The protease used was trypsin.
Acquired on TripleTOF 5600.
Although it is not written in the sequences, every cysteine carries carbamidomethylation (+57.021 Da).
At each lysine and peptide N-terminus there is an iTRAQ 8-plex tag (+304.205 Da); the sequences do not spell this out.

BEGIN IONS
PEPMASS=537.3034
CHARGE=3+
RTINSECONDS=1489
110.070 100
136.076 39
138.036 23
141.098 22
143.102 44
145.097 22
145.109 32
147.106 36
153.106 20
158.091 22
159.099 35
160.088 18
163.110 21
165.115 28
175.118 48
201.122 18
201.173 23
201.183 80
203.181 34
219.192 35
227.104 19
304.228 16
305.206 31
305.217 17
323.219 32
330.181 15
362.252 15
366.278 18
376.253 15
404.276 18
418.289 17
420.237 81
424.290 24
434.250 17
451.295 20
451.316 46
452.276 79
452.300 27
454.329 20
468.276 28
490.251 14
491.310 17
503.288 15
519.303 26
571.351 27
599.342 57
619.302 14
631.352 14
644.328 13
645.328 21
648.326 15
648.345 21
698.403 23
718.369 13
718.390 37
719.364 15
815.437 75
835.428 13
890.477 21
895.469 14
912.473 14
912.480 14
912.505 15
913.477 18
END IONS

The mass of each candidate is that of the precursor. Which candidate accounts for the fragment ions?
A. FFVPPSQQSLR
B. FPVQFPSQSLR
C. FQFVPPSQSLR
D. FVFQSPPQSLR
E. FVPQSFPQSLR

Option: A; peptide: FFVPPSQQSLR. Matched b and y ions per candidate: 8 for A, 3 for B, 3 for C, 4 for D and 3 for E.

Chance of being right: 0.99
Ion assignments: 452.276 is b1+, 815.437 is y7+, 599.342 is b2+, 175.118 is y1+, 718.390 is y6+, 571.351 is a2+, 424.290 is a1+, 698.403 is b3+, 158.091 is y1-NH3+, 503.288 is y4+, 631.352 is y5+, 912.480 is y8+, 895.469 is y8-NH3+